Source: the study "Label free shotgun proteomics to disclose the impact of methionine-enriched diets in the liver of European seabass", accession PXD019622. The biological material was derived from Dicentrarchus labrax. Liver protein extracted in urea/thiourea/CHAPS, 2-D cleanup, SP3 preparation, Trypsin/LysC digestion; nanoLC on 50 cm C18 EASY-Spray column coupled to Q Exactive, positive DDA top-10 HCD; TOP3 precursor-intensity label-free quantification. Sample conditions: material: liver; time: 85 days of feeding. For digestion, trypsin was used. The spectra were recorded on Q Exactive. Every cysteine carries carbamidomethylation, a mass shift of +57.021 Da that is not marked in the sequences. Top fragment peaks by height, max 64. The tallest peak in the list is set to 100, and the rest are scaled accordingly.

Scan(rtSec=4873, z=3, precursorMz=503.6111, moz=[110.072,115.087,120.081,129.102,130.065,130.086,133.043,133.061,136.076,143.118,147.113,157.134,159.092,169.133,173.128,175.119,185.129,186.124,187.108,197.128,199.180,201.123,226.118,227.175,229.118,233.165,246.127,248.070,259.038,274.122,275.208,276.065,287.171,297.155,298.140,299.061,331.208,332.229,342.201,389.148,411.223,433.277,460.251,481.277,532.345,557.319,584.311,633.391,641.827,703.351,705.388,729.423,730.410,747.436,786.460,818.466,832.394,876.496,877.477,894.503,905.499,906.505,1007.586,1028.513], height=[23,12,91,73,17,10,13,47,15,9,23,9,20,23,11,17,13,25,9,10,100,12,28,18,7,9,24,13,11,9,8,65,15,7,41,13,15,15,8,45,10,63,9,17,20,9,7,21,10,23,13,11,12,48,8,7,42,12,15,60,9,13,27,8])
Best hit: IIDCLFNTVTGKK
Reliability: very high
PTMs: only the fixed ones
Formula: C67H113N17O20S
Calculated mass: 1507.8069 Da
Precursor mass error: +3.1 ppm
Matched intensity: 63%
Backbone bonds with an ion: 11 of 12
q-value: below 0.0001
Protein match: UDP-glucose 6-dehydrogenase (ugdh, A0A8C4ITG8)
Protein's organism: Dicentrarchus labrax
Stretches of unproven order: none
Peak identities: 147.113 y1; 275.208 y2; 332.229 y3; 433.277 y4; 532.345 y5; 633.391 y6; 747.436 y7; 894.503 y8; 1007.586 y9; 584.311 y10(2+); 641.827 y11(2+); 227.175 b2; 342.201 b3; 129.102 y1-H2O; 130.086 y1-NH3; 729.423 y7-H2O; 730.410 y7-NH3; 876.496 y8-H2O; 877.477 y8-NH3; 199.180 a2; 173.128 internal TV-CO; 186.124 internal GK; 201.123 internal TV; 229.118 internal ID; 246.127 internal CL-CO; 248.070 internal DC-CO; 274.122 internal CL; 276.065 internal DC; 287.171 internal TGK; 389.148 internal IDC; 120.081 immonium F; 133.043 immonium C(cam)
Another precursor seems to contribute: LAAPQPVEGWEGVR (3+, m/z 503.60): 175.119 y1; 185.129 b2; 331.208 y3; 460.251 y4; 481.277 b5; 703.351 y6; 832.394 y7; 1028.513 y9